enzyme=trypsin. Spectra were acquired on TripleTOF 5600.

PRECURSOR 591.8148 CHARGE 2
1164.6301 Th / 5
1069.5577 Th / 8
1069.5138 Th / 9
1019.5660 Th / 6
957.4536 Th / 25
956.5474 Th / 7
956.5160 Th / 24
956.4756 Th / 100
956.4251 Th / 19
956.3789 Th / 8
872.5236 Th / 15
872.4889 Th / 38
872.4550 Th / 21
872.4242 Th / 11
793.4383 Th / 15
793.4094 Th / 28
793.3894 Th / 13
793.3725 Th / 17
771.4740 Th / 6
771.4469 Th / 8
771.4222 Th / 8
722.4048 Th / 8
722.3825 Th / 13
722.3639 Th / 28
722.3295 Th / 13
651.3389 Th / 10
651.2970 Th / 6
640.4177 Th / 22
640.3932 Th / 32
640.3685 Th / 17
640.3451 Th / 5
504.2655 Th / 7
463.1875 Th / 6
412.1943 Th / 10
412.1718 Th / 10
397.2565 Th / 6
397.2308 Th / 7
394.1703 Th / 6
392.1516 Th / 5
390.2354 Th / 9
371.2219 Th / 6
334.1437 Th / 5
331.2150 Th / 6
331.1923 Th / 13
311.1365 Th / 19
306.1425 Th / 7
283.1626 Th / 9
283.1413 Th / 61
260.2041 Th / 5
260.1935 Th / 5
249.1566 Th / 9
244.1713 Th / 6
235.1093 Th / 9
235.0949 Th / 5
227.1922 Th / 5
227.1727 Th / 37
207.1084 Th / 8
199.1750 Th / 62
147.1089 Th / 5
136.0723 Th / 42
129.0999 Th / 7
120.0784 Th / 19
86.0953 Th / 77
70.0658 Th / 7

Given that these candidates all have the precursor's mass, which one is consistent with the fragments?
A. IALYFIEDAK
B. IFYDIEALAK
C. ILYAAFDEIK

Selected: C, ILYAAFDEIK. Ion types: b and y; matched: 3 for A, 2 for B and 10 for C.

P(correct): 0.99
Matched peaks:
956.4756 y8
86.0953 imm. L/I
199.1750 a2
136.0723 imm. Y
227.1727 b2
793.4094 y7
722.3639 y6
120.0784 imm. F
651.3389 y5
390.2354 b3
1069.5577 y9
504.2655 y4
129.0999 y1-H2O
306.1425 int. YAA
463.1875 int. AFDE
371.2219 y3-H2O
334.1437 int. AFD
147.1089 y1
260.1935 y2